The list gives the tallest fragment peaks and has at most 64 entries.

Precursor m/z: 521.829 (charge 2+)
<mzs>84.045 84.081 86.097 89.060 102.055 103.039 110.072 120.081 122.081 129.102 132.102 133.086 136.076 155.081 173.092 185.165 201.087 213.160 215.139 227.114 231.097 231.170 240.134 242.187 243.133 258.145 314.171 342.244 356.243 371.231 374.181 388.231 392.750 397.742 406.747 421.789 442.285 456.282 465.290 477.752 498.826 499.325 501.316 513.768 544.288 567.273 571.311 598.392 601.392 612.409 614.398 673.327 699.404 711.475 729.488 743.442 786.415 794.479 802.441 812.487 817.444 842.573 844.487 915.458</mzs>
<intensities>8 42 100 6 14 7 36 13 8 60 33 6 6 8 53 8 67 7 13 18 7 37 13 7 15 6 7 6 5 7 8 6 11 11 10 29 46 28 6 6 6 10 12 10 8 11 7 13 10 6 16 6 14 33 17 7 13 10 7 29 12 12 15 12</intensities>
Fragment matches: 86.097: imm(L/I); 201.087: b2; 173.092: a2; 84.081: imm(K-NH3); 231.170: y2; 711.475: y6-H2O; 132.102: y1; 812.487: b7; 421.789: y7 2+; 456.282: b8 2+; 729.488: y6; 243.133: internal-EL; 699.404: b6; 102.055: imm(E); 215.139: internal-EL-CO; 240.134: internal-KE-H2O; 842.573: y7; 397.742: b7-H2O 2+; 499.325: internal-LKEK; 794.479: b7-H2O; 601.392: y5; 406.747: b7 2+; 84.045: imm(E-H2O); 571.311: b5; 242.187: internal-LK; 371.231: internal-ELK; 213.160: y2-H2O; 314.171: b3; 258.145: internal-KE; 356.243: y6-H2O 2+
Call: AELKEKIVL
Posterior probability: 99%
Mods: none | Molecular formula: C48H87N11O14 | Intensity explained: 61% | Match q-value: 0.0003

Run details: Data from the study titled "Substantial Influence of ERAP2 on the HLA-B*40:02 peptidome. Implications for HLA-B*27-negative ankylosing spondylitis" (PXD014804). Origin (species): Homo sapiens. Conditions of this sample: strain: HMy2.C1R transfected with HLA-B*40:02; material: B lymphoblastoid cells; extract: HLA class I-bound peptides (W6/32 immunoaffinity, acid elution). No protease was used to prepare these peptides. Instrument: Q Exactive; fragmentation: HCD.